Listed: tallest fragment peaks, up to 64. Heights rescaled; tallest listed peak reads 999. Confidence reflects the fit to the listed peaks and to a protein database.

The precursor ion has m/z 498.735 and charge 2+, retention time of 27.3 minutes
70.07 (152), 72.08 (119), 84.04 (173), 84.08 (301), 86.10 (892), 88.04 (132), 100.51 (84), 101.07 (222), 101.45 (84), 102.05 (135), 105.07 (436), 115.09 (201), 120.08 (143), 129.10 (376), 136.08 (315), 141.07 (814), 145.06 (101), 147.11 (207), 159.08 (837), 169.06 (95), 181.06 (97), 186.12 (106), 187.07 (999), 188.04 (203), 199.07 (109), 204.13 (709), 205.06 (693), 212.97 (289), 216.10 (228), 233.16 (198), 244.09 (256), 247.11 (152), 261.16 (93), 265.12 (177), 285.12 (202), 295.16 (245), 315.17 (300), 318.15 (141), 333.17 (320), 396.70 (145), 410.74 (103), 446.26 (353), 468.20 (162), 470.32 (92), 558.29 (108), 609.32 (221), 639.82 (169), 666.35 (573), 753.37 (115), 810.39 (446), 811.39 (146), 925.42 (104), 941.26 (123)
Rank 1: ADGSGYLEGK
P(correct): 99%
Alternatives: n/a
Modifications: none | Molecular formula: C42H65N11O17 | Monoisotopic mass: 995.4560 Da | Intensity explained: 59% | Bonds covered: 9 of 9 | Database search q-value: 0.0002 | Protein match: Calbindin (CALB1, P04467) | Location: 25-34 | Species: Bos taurus | Order not fixed by the main ion series: none
Peak identities:
- 147.11: y1
- 204.13: y2
- 333.17: y3
- 446.26: y4
- 609.32: y5
- 666.35: y6
- 753.37: y7
- 810.39: y8
- 925.42: y9
- 187.07: b2
- 244.09: b3
- 129.10: y1-H2O
- 186.12: y2-H2O
- 315.17: y3-H2O
- 396.70: y8-H2O(2+)
- 159.08: a2
- 216.10: a3
- 145.06: int GS
- 84.04: imm(E-H2O)
- 84.08: imm(K-NH3)
- 86.10: imm(L/I)
- 88.04: imm(D)
- 102.05: imm(E)
- 136.08: imm(Y)

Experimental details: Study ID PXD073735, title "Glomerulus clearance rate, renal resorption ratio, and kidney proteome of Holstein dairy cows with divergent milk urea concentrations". Organism of origin: Bos taurus. Experimental condition: strain: German Holstein; material: kidney cortex and medulla; medium: total mixed ration, 15% crude protein. Proteolysis was carried out with trypsin. MS/MS acquired on Q Exactive HF.